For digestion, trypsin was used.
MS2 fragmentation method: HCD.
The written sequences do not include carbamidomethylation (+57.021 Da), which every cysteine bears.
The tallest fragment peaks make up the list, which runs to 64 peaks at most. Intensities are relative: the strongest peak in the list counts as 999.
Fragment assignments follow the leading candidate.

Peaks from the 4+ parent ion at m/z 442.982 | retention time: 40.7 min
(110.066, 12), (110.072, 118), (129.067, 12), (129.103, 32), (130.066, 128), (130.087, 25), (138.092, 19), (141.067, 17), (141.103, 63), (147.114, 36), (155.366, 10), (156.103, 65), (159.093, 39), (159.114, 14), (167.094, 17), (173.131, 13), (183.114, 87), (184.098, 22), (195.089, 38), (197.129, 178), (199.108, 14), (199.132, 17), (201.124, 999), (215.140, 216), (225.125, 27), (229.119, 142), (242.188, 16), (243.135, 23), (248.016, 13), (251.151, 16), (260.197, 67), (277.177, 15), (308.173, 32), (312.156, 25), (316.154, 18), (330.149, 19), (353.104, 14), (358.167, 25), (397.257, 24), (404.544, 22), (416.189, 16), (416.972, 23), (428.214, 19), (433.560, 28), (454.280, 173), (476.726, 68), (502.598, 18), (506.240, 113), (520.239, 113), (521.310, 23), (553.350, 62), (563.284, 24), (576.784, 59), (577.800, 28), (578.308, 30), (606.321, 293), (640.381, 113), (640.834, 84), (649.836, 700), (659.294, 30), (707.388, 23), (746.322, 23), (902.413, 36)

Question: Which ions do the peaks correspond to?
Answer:
- 110.072: imm(H)
- 129.103: y(1)-H2O
- 130.087: y(1)-NH3
- 147.114: y(1)
- 159.093: imm(W)
- 167.094: internal GH-CO
- 195.089: internal GH
- 199.132: y(3)^2+
- 201.124: a(2)
- 215.140: internal LE-CO
- 225.125: internal LE-H2O
- 229.119: b(2)
- 242.188: y(2)-H2O
- 243.135: internal LE
- 251.151: internal HL
- 260.197: y(2)
- 277.177: y(5)^2+
- 308.173: internal GHL
- 397.257: y(3)
- 404.544: y(11)^3+
- 416.189: internal SGDR
- 433.560: y(12)^3+
- 454.280: y(4)
- 553.350: y(5)
- 606.321: y(11)^2+
- 640.381: y(6)
- 640.834: y(12)-H2O^2+
- 649.836: y(12)^2+

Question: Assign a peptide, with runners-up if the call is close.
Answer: DLELSGDRGWSVGHLK, probability 99%

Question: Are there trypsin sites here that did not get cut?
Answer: 1, namely after R8.